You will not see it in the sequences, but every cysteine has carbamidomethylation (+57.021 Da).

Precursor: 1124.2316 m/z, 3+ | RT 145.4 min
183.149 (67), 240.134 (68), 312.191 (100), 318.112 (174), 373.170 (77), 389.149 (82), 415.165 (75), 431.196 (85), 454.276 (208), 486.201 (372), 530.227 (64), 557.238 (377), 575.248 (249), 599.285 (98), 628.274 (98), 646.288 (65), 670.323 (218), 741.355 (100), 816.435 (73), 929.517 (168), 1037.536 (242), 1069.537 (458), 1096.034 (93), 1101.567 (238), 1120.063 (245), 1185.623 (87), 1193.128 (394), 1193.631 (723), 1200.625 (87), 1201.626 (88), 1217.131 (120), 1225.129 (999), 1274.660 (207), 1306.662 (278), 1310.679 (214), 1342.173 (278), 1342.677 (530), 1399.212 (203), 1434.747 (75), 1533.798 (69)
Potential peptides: {"ASVDMAIAYPITPQSEVM(ox)HLVGDIYAQGHIK": "90%"}
Mods: oxidation on M18
Molecular formula: C150H236N38O46S2
Calculated mass: 3369.6737 Da
Neutral mass: 3369.673 Da
Order not shown by the fragments: A1-D4, M5-A6, P10-I11, P13-L20, G22-D23, Y25-Q27, G28-K31
Fragment assignments:
y22++ 1225.129
y22-CH4SO++ M+1 1193.631
y24++ M+1 1342.677
y19++ 1069.537
y22-CH4SO++ 1193.128
b6-H2O+ 557.238
b5-H2O+ 486.201
y23++ 1306.662
y24++ 1342.173
b6+ 575.248
y20++ 1120.063
y19-CH4SO++ 1037.536
y10+ 1101.567
b7-H2O+ 670.323
y4+ 454.276
y23-CH4SO++ 1274.660
internal DMA 318.112
y8+ 929.517
b8-H2O+ 741.355
internal PIT 312.191
y11+ M+1 1201.626
y11+ 1200.625
internal DMAI 431.196
b4+ 373.170
y7+ 816.435
b3-H2O+ 240.134

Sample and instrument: Experimental condition: organism: microbial mat metagenome (Epsilon- and Gammaproteobacteria); material: filamentous microbial biofilm; setting: shallow-water marine gas vent, about 3 m depth; extract: total protein, Laemmli buffer and urea, in-gel trypsin digest; method: label-free nanoLC-MS/MS, C18, Q Exactive HF, data-dependent acquisition. Enzyme used for proteolysis: trypsin.